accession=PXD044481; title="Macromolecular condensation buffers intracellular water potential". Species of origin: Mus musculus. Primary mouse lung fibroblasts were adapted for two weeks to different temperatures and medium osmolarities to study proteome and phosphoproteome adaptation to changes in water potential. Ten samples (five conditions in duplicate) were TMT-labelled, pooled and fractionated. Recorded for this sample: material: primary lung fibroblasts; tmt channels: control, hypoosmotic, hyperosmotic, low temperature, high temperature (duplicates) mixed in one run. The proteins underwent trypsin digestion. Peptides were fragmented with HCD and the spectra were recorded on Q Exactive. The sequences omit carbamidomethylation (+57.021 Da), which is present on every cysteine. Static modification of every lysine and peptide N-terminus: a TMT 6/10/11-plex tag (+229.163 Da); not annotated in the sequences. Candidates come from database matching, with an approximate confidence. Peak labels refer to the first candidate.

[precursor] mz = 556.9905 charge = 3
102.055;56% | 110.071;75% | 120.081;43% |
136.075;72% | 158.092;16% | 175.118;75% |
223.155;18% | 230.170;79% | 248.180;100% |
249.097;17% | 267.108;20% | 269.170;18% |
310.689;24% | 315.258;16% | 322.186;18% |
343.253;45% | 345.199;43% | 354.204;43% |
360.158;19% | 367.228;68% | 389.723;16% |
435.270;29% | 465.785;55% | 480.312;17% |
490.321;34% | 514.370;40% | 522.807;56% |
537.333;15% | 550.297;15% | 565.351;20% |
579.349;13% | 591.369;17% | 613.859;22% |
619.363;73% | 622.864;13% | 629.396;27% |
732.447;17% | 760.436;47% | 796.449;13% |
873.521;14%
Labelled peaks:
110.071 immonium H
158.092 y(1)-NH3
175.118 y(1)
230.170 whole tag
269.170 b(3)++
310.689 b(4)-H2O++
354.204 b(5)-H2O++
360.158 IMD internal
367.228 b(1)
389.723 b(6)-H2O++
480.312 b(2)
514.370 y(4)
537.333 b(3)
629.396 y(5)
760.436 y(6)
796.449 b(6)
873.521 y(7)
Candidates, best first:
- HIGTSAIMDLLLR: 80%
- HIGTSALMDLLLR: 20%
I/L variants: identical fragment masses.
Neutral mass: 1667.950 Da